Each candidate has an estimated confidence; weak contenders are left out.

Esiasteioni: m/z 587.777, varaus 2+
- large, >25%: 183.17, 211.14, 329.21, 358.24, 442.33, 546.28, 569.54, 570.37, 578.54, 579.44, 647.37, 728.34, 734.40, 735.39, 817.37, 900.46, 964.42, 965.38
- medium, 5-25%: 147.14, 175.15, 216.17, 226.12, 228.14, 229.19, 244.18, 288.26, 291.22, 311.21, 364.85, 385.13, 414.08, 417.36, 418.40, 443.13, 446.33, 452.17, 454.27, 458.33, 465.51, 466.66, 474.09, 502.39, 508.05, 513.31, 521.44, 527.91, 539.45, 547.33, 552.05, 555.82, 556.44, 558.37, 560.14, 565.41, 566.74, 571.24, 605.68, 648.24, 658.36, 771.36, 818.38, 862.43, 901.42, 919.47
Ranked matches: {"PIM(+15.99)AEYYGSK": "99%"}
Modified residues: oxidation on M3
Theoretical neutral mass: 1173.5376 Da
Matched intensity: 32%
Cleavages seen: 7 of 9
Stretches of unproven order: A4-E5, G8-S9
Fragment matches: 147.14 = y1 | 183.17 = a2 | 211.14 = b2 | 216.17 = y2-18 | 291.22 = y3 | 358.24 = b3 | 454.27 = y4 | 539.45 = y9^2 | 558.37 = b5 | 578.54 = precursor-18^2 | 728.34 = y6-18 | 817.37 = y7 | 818.38 = y7+i | 964.42 = y8 | 965.38 = y8+i

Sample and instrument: Proteolytic enzyme: trypsin. Run on Orbitrap Fusion Lumos, fragmented with HCD. Fragment tolerance: 0.5 m/z.